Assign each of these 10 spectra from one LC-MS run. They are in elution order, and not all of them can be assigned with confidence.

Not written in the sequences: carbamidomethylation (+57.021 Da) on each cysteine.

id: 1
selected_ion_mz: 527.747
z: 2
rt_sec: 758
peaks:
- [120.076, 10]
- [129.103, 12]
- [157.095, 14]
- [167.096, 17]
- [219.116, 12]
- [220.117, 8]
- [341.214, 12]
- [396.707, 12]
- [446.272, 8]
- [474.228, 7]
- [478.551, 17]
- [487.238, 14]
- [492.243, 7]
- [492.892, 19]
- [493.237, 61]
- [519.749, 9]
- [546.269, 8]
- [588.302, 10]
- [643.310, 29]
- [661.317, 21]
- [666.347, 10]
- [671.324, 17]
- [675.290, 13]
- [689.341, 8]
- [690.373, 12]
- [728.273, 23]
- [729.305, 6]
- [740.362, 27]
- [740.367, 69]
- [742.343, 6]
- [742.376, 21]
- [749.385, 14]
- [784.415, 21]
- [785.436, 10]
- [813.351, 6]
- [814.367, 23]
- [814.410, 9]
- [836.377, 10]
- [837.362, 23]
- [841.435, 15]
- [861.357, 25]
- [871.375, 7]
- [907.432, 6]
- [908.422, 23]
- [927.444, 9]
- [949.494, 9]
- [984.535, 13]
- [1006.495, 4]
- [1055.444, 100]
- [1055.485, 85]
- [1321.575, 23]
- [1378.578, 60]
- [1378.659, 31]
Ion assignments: 588.302 y5+, 689.341 y6+ +T, 836.377 y7+ +M[Oxidation], 907.432 y8+ +A, 219.116 b2+ +FA, 129.103 y1-H2O+, 671.324 y6-H2O+
Peptide call: FAM[Oxidation]TNPTEK
Assignment confidence: 0.75

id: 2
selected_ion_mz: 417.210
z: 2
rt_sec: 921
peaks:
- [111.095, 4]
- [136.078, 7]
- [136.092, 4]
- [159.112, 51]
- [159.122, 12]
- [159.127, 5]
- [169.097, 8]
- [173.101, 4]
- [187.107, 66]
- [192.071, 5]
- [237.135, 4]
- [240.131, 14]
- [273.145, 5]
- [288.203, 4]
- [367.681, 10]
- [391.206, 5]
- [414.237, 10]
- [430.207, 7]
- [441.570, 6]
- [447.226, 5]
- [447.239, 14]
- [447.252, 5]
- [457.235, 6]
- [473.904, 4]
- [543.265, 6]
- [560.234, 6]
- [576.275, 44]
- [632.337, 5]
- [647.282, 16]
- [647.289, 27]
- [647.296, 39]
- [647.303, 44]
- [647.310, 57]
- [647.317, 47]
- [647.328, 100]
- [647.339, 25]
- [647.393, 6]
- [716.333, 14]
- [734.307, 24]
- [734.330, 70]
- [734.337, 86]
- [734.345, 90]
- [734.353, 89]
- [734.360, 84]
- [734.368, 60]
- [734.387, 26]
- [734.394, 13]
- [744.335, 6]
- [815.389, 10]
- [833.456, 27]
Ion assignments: 447.239 y3+ +YHK, 576.275 y4+ +E, 647.317 y5+ +A, 734.345 y6+ +S, 367.681 y6++, 187.107 b2+ +VS, 430.207 y3-NH3+, 716.333 y6-H2O+, 169.097 b2-H2O+, 240.131 b3-H2O+, 159.112 a2+, 136.078 imm(Y)
Peptide call: VSAEYHK
Assignment confidence: 0.50

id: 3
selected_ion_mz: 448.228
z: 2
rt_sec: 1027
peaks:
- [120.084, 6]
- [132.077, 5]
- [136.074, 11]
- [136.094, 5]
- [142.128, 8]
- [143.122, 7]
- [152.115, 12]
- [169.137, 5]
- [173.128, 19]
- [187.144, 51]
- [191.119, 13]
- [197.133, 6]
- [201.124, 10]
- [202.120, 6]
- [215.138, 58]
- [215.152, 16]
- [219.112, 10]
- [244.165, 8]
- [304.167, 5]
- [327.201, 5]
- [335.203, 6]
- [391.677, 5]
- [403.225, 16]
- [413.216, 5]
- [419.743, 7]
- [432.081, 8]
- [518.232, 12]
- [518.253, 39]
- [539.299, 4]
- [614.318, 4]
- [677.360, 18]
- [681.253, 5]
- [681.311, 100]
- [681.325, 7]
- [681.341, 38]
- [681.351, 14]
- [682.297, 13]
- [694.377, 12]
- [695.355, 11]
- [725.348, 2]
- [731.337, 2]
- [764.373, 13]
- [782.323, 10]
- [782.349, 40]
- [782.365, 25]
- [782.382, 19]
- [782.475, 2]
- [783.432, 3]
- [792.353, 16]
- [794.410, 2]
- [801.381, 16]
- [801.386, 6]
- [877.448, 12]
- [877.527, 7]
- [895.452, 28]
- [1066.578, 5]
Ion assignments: 304.167 y2+ +ER, 403.225 y3+ +V, 518.253 y4+ +D, 681.325 y5+ +Y, 782.365 y6+ +T, 215.138 b2+ +LT, 764.373 y6-H2O+, 187.144 a2+, 895.452 precursor+, 136.074 imm(Y)
Peptide call: LTYDVER
Assignment confidence: 0.80

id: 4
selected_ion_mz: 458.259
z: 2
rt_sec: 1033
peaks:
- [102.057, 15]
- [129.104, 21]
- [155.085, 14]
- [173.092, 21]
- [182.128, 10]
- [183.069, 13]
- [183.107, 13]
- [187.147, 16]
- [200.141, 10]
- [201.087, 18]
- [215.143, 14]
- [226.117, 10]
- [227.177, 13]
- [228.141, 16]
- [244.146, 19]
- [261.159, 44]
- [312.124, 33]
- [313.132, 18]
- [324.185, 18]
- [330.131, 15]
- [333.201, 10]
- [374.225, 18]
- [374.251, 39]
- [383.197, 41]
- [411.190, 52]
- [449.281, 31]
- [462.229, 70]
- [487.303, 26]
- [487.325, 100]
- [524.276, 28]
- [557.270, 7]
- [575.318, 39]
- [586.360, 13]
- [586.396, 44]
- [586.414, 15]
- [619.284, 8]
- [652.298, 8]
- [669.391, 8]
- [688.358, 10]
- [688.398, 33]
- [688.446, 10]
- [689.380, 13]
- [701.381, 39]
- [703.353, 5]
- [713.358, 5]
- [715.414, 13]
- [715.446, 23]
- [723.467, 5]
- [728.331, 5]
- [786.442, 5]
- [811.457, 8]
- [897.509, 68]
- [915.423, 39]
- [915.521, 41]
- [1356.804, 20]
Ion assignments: 261.159 y2+ +NK, 487.325 y4+ +LI, 586.396 y5+ +V, 715.446 y6+ +E, 201.087 b2+ +EA, 330.131 b3+ +E, 129.104 y1-H2O+, 312.124 b3-H2O+, 411.190 b4-H2O+, 524.276 b5-H2O+, 102.057 a1+, 173.092 a2+, 915.521 precursor+
Peptide call: EAEVLINK
Assignment confidence: 0.65

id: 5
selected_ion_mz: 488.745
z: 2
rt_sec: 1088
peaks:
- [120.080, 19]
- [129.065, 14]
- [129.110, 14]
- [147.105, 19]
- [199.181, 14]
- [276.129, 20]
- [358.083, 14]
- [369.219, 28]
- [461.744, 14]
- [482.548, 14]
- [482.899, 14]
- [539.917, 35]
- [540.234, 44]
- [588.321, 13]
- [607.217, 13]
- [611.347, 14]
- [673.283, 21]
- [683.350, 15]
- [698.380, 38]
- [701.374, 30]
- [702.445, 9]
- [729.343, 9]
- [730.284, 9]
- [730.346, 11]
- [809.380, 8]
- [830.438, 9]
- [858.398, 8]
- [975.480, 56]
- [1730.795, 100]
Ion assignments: none
Peptide call: unknown

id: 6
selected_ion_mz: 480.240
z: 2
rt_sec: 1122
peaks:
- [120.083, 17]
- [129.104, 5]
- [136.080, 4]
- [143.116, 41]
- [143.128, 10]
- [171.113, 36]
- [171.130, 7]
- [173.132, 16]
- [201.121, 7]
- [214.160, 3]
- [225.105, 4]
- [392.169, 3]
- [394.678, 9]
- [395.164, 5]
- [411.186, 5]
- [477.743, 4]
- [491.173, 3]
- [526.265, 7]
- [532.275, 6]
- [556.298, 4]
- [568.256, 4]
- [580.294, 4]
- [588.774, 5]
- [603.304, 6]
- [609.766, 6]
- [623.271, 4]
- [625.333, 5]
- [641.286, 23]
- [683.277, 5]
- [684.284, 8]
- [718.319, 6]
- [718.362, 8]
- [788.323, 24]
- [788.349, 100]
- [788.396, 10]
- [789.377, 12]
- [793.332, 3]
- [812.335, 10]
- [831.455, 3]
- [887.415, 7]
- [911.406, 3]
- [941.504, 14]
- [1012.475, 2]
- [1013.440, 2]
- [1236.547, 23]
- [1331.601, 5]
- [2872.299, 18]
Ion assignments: none
Peptide call: no reliable match

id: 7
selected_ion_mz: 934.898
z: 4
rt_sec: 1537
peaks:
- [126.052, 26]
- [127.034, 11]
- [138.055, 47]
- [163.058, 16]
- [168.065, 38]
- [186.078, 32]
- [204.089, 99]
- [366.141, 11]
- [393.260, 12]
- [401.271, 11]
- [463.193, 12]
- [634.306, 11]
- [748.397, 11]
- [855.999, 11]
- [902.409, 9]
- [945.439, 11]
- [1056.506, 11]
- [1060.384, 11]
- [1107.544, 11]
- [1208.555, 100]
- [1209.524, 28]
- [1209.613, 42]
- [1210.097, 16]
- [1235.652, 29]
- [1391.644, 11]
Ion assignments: none
Peptide call: not identified

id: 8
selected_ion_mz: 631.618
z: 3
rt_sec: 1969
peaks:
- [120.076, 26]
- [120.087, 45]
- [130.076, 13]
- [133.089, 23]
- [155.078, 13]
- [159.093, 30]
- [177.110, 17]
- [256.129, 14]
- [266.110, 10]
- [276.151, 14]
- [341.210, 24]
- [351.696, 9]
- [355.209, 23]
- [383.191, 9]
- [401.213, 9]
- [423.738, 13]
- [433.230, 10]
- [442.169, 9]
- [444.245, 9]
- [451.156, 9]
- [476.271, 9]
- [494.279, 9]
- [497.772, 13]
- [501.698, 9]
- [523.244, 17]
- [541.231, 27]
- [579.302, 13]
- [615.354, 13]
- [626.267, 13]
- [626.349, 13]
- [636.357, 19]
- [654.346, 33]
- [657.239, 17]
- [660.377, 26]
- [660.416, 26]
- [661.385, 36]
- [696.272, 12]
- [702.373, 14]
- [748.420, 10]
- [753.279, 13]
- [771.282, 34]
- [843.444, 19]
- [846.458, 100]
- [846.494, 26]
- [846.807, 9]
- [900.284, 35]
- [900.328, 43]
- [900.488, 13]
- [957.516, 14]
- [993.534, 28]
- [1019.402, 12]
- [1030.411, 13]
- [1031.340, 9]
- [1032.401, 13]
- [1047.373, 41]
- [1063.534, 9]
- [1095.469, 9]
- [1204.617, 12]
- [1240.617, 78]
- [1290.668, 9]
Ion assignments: none
Peptide call: unknown

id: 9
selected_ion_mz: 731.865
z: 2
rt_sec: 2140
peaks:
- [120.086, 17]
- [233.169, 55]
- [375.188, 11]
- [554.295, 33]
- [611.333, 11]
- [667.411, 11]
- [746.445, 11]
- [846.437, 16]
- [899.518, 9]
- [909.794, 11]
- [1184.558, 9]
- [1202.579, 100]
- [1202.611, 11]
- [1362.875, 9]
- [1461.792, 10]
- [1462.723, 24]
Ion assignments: 1202.579 b10+, 1184.558 b10-H2O+, 233.169 a2+, 1462.723 precursor+
Peptide call: FLESSFYSIQNK
Assignment confidence: 0.50

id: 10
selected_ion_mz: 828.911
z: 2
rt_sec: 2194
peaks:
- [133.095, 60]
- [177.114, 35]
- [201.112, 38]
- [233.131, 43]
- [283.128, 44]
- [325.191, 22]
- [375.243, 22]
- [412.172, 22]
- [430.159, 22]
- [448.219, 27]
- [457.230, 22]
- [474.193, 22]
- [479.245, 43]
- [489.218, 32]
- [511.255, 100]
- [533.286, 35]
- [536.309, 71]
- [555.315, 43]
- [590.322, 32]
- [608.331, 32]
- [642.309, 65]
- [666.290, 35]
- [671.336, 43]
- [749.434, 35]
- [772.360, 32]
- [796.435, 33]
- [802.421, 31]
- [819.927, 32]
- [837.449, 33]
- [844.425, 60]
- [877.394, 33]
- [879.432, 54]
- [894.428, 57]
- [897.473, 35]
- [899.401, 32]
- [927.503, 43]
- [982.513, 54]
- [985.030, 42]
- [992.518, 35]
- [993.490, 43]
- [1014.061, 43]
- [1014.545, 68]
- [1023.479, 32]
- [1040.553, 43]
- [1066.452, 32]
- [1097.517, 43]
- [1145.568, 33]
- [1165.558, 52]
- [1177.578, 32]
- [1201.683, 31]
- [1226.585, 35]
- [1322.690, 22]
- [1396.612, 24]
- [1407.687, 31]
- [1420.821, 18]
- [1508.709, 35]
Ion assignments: none
Peptide call: not identified

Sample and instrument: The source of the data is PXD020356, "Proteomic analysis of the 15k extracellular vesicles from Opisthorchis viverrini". Sample: Opisthorchis viverrini. The study characterises the proteome of the larger extracellular vesicles (microvesicles pelleting at 15,000 g) released by the liver fluke Opisthorchis viverrini. Vesicles were split into surface-exposed peptides, luminal cargo and membrane-associated proteins, and each fraction was analysed by LC-MS/MS. For digestion, trypsin was used. The peptides were measured on TripleTOF 6600.